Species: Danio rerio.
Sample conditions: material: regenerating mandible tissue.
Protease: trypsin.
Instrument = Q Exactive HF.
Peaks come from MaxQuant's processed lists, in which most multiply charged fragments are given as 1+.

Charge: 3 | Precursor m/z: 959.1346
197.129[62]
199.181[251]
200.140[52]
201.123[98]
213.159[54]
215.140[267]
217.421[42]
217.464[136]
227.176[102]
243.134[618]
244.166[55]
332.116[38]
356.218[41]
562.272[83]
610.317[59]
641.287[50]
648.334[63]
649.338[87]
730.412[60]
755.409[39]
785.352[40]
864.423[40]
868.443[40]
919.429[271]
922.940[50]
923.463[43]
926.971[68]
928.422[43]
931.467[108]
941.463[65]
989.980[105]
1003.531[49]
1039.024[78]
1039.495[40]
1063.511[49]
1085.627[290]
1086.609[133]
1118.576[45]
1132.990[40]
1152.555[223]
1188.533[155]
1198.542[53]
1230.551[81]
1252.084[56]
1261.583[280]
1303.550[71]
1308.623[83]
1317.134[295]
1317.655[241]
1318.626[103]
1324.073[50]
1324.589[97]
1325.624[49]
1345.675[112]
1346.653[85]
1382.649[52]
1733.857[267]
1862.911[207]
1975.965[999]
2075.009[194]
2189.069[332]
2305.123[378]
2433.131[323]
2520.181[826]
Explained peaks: 199.181 [int. LL-CO]; 201.123 [int. IS]; 215.140 [a2]; 227.176 [int. LL]; 243.134 [b2]; 356.218 [b3]; 610.317 [y9++]; 922.940 [y15-NH3++]; 931.467 [y15++]; 1063.511 [y8]; 1152.555 [y19++]; 1252.084 [y21-NH3++]; 1308.623 [y22-NH3++]; 1317.134 [y22++]; 1733.857 [y14]; 1975.965 [y16]; 2075.009 [y17]; 2189.069 [y18]; 2433.131 [y20]; 2520.181 [y21]
First choice: IEISEDNVNQGTENIRPEC[+57.0215]FELLR
ID confidence: 0.90
Next best: nothing close
Chemical formula: C121H195N35O44S
Theoretical neutral mass: 2874.3818 Da
Matched intensity: 55%
Backbone bonds with an ion: 11 of 23
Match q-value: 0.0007
Organism: Danio rerio
Residues the ladder does not order: I1-E2, G11-I15, P17-R24